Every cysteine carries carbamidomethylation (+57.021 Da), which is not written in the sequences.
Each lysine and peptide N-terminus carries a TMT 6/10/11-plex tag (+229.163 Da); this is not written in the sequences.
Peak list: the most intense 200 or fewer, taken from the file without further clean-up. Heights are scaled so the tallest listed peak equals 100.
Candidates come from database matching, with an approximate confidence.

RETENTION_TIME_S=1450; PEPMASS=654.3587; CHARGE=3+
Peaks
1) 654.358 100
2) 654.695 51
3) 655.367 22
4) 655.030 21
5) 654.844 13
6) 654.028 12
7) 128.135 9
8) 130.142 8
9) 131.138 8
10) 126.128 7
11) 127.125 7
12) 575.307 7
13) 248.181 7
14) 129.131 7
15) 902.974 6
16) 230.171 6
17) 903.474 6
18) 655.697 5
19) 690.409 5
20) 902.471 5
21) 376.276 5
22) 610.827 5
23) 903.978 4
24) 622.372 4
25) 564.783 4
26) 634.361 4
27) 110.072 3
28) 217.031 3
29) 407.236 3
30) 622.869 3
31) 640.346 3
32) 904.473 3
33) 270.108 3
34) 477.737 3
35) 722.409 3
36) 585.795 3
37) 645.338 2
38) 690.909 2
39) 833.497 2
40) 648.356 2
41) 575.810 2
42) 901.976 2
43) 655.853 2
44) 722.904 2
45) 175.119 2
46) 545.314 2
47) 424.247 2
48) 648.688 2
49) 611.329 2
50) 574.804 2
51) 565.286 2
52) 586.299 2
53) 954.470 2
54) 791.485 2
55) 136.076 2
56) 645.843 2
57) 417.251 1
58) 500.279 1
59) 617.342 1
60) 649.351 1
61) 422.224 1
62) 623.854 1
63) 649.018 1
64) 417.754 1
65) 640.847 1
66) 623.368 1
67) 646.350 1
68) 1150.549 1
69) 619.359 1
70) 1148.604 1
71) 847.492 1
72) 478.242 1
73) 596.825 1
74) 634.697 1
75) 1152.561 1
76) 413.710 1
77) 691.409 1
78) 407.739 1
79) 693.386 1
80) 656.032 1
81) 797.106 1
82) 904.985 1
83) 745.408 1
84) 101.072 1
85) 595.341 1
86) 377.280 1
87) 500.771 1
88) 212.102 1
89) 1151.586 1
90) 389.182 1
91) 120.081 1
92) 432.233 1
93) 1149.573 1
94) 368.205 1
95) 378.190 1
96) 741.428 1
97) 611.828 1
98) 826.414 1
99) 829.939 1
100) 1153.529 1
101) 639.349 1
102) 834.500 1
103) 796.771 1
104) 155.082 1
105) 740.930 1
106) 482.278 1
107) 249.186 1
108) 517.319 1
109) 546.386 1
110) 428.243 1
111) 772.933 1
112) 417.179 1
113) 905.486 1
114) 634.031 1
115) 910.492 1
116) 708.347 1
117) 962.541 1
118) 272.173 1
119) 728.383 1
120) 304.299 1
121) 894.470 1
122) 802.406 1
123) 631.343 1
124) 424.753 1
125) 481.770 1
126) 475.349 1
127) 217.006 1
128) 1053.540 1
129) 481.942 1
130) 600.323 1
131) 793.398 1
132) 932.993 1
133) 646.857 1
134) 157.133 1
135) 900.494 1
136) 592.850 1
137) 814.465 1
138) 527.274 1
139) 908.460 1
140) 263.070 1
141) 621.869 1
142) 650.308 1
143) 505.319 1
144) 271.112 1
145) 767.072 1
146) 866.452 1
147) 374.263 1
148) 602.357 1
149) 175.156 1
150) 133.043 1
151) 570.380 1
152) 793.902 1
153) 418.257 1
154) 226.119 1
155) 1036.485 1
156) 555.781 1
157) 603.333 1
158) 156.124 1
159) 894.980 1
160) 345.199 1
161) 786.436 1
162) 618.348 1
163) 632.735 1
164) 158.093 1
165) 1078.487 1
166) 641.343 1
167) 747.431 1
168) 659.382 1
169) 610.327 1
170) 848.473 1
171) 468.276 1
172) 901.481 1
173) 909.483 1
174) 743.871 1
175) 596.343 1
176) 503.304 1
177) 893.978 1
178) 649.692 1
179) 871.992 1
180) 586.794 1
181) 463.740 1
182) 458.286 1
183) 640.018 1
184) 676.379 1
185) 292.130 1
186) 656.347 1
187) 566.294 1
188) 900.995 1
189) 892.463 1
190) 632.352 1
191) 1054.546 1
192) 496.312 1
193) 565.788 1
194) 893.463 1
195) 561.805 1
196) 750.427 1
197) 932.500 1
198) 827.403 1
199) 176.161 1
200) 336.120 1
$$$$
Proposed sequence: KMDEADASSAVK, carrying a sodium ion in place of a proton (+21.982 Da) at an undetermined site (0.90)
Species: Rattus norvegicus
Observed mass: 1960.054 Da
Interpreted peaks:
tag reporter: 126.128
tag reporter: 127.125
tag reporter: 128.135
tag reporter: 129.131
tag reporter: 130.142
tag reporter: 131.138
cleaved tag: 230.171
y(1): 376.276
y(1) 13C: 377.280
b(3)++: 417.251
b(3)++ 13C: 417.754
b(3)++ 13C2: 418.257
y(2): 475.349
b(4)++: 481.770
y(3): 546.386
y(9)-H2O++: 555.781
y(9)++: 564.783
y(9)++ 13C: 565.286
y(9)++ 13C2: 565.788
y(9)++ 13C3: 566.294
b(6)++: 585.795
b(6)++ 13C: 586.299
precursor-H2O+++: 648.356
precursor-H2O+++ 13C: 648.688
precursor-H2O+++ 13C2: 649.018
precursor-H2O+++ 13C3: 649.351
precursor+++: 654.358
precursor+++ 13C: 654.695
precursor+++ 13C2: 655.030
precursor+++ 13C3: 655.367
b(9)++: 708.347
b(10)++: 743.871
y(6): 791.485
b(11)++: 793.398
b(11)++ 13C: 793.902
b(3): 833.497
b(3) 13C: 834.500
y(7)-H2O: 910.492
b(4): 962.541
b(6)-H2O: 1152.561

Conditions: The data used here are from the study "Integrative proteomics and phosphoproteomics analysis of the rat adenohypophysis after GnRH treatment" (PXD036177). The sample was taken from Rattus norvegicus. Sample details: material: adenohypophysis; multiplexed conditions: negative control and GnRH (gonadorelin) treated. Proteolysis: trypsin. Data were collected with HCD fragmentation on Q Exactive HF.